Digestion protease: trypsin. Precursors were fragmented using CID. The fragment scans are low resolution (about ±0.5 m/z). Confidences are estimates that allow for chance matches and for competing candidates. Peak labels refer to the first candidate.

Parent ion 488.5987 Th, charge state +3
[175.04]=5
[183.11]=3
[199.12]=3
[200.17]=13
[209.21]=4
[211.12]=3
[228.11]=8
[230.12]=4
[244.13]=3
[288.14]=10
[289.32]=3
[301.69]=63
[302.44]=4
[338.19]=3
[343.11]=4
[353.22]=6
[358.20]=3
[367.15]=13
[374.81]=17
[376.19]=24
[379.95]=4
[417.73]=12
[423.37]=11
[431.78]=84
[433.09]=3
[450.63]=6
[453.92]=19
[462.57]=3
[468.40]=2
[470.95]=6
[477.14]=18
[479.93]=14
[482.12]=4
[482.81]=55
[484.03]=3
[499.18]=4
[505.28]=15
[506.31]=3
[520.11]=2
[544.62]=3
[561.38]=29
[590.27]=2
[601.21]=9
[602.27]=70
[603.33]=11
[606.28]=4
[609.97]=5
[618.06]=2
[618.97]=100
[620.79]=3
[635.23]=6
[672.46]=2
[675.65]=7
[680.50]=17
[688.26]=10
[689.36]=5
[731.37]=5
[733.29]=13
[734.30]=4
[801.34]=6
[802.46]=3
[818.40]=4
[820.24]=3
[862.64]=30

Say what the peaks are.
376.19 is y1 +K(+229.16); 505.28 is y2 +E; 602.27 is y3 +P; 301.69 is y3(2+); 731.37 is y4 +E; 561.38 is y7(2+) +RPH; 374.81 is y7(3+); 618.97 is y8(2+) +D; 228.11 is b2 +NL; 343.11 is b3 +D; 499.18 is b4 +R; 733.29 is b6 +PH; 367.15 is b6(2+); 431.78 is b7(2+) +E; 288.14 is b7(3+); 200.17 is a2; 482.81 is prec-H2O(3+); 506.31 is y2 M+1; 603.33 is y3 M+1; 734.30 is b6 M+1

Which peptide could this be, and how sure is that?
{"NLDRPHEPEK(+229.16)": "99%"}

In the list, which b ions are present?
b2, b3, b4, b6 and b7.

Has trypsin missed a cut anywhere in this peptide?
None.

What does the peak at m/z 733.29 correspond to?
m/z 733.29 is due to b6, that is, the first 6 residues (NLDRPH), charge 1+.